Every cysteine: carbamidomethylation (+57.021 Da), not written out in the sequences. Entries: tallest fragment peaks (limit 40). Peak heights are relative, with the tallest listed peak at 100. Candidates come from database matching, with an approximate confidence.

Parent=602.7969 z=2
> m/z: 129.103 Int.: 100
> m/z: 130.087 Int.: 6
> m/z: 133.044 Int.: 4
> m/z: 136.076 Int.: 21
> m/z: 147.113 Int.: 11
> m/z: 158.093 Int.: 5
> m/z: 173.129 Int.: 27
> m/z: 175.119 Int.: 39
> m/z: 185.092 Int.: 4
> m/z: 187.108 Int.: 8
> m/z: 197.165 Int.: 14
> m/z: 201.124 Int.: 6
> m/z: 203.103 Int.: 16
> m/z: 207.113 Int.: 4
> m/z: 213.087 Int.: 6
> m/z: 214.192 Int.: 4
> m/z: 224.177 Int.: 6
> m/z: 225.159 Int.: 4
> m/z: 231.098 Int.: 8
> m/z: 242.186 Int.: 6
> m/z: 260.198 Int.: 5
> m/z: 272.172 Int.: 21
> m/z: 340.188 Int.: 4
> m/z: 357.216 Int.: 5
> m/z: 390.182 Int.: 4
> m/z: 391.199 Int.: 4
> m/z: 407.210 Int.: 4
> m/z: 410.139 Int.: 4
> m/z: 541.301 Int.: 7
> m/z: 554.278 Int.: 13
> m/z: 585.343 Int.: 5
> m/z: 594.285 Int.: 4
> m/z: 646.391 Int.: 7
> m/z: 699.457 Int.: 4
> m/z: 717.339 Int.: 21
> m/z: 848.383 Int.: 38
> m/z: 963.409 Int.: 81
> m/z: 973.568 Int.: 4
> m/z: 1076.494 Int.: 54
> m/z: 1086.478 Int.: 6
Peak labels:
mz,ion
175.12,y1 +R
407.21,y3 +TM
554.28,y4 +F
717.34,y5 +Y
848.38,y6 +M
963.41,y7 +D
1076.49,y8 +L
242.19,b2 +KL
357.22,b3 +D
158.09,y1-NH3
390.18,y3-NH3
224.18,b2-H2O
225.16,b2-NH3
340.19,b3-NH3
214.19,a2
594.29,precursor-NH3++
410.14,internal DMY
136.08,Imm-Y
Candidate sequences:
1. KLDMYFTMR (99%)
Matched intensity: 53%; Cleavages seen: 7 of 8; Precursor neutral mass: 1203.579 Da; Order taken from the database: T7-M8

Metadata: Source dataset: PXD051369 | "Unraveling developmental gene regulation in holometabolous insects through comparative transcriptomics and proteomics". Sample source (organism): Bombyx mori. The sample: material: whole animal; time: pupa, day 3 post-pupation; stage: pupa. The enzyme used for digestion was trypsin. Data were collected with HCD fragmentation on Orbitrap Exploris 480.